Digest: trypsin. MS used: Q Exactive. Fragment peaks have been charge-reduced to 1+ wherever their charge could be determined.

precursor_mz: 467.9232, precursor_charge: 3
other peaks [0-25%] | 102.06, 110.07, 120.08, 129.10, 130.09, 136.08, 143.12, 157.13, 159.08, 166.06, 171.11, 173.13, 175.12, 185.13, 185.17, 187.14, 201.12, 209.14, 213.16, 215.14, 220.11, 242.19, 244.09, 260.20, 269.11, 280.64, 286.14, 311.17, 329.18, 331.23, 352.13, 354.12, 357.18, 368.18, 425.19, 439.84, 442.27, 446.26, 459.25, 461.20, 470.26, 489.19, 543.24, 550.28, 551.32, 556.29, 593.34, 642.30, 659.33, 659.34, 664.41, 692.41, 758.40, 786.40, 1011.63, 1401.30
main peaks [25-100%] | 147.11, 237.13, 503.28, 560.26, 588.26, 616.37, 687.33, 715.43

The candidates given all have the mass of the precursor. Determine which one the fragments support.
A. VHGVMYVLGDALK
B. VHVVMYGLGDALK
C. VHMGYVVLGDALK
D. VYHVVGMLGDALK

C = VHMGYVVLGDALK. Tally of matched b and y ions: 10 for A, 8 for B, 13 for C and 7 for D.

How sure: very high, 99%
Annotation:
616.37 y6
687.33 b6
503.28 y5
588.26 b5
560.26 a5
715.43 y7
147.11 y1
237.13 b2
244.09 int(GDA)
357.18 int(LGDA)
659.33 a6
331.23 y3
129.10 y1-H2O
786.40 b7
136.08 immonium Y
110.07 immonium H
368.18 b3
260.20 y2
185.17 int(VL-CO)
286.14 int(LGD)
130.09 y1-NH3
425.19 b4
352.13 int(MGY)
489.19 int(HMGY)
446.26 y4
143.12 int(LG-CO)
269.11 int(HM)
758.40 a7
209.14 a2
171.11 int(LG)
242.19 y2-H2O
185.13 int(AL)
213.16 int(VL)
157.13 int(AL-CO)